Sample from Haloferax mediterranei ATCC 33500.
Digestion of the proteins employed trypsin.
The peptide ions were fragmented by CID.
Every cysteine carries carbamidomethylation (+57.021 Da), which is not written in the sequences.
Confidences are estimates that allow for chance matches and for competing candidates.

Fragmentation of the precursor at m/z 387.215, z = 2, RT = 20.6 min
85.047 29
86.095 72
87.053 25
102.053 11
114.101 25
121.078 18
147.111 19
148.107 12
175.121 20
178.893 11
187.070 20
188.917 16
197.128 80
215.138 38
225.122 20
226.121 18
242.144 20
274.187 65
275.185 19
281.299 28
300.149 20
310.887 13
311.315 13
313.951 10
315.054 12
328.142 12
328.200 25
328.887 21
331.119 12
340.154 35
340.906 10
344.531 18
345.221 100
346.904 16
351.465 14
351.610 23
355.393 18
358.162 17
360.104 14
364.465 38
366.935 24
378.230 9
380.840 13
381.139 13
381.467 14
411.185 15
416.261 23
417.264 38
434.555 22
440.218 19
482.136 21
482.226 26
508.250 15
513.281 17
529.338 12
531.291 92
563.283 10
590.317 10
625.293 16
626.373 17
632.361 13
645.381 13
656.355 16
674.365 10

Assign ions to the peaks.
175.121 [y1] | 274.187 [y2] | 345.221 [y3] | 416.261 [y4] | 531.291 [y5] | 358.162 [b3] | 328.200 [y3-NH3] | 513.281 [y5-H2O] | 626.373 [y6-H2O] | 225.122 [b2-H2O] | 340.154 [b3-H2O] | 411.185 [b4-H2O] | 482.226 [b5-H2O] | 215.138 [a2] | 86.095 [L/I immonium]

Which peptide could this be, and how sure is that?
ELDAAVR
Certainty: very high, 99%

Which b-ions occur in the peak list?
b3.

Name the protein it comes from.
Abhydrolase domain-containing 18 (HFX_1776, I3R5H1), residues 470 to 476 (shared; other genes: 1).

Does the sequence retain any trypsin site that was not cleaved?
No site was missed.